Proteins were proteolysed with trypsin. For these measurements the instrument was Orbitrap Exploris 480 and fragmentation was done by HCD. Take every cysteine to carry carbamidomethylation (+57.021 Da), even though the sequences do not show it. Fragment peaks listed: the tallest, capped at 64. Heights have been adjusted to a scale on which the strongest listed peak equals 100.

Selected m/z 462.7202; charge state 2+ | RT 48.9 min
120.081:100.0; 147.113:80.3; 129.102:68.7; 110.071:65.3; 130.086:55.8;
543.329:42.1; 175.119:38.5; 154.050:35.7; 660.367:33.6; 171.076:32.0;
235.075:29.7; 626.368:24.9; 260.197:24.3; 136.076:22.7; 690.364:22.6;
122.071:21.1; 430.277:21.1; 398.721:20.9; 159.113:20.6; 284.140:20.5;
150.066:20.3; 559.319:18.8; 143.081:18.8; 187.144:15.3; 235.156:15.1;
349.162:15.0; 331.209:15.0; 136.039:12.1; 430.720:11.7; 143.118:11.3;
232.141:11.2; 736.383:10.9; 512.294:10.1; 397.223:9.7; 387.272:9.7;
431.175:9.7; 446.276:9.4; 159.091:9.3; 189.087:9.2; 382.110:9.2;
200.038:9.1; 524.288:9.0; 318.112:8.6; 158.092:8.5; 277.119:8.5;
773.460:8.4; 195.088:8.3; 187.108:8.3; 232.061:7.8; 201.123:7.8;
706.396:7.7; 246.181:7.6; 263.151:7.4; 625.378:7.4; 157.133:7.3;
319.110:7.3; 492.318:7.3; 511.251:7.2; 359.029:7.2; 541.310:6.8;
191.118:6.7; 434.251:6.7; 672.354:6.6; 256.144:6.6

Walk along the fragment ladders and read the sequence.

At charge 2+, a precursor m/z of 462.7202 gives a neutral mass of 923.426 Da.

Starting from water plus a proton (19.018), the y series reads from the C-terminus:
y1 147.113: +128.095 = K
y2 260.197: +113.084 = L/I
y3 446.276: +186.079 = W
y4 543.329: +97.053 = P
y5 690.364: +147.035 = M(+15.99)
Subtracting the last y ion from MH+: 234.07 = a gap (could be M(+15.99) + S, in either order)

b fragments, read from the N-terminus, starting with one proton (1.007):
b2 235.075: +234.068 = a gap (could be M(+15.99) + S, in either order)
b3 382.110: +147.035 = M(+15.99)

Reading, N- to C-terminus: [gap 234.068]M(+15.99)PWLK (unresolved stretches are given as masses). L = Leu or Ile.

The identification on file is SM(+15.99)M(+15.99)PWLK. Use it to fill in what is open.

SM(+15.99) weighs 234.067, for the gap of 234.068.
Calculated mass 923.424 Da; observed 923.426 Da.

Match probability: 99%
Matched peaks: 147.113 = y1 | 129.102 = y1-H2O | 130.086 = y1-NH3 | 543.329 = y4 | 171.076 = b2-CH4SO | 235.075 = b2 | 626.368 = y5-CH4SO | 260.197 = y2 | 690.364 = y5 | 430.720 = prec-CH4SO^2 | 397.223 = int(PWL) | 431.175 = int(M(+15.99)PW) | 446.276 = y3 | 159.091 = imm W | 382.110 = b3 | 318.112 = b3-CH4SO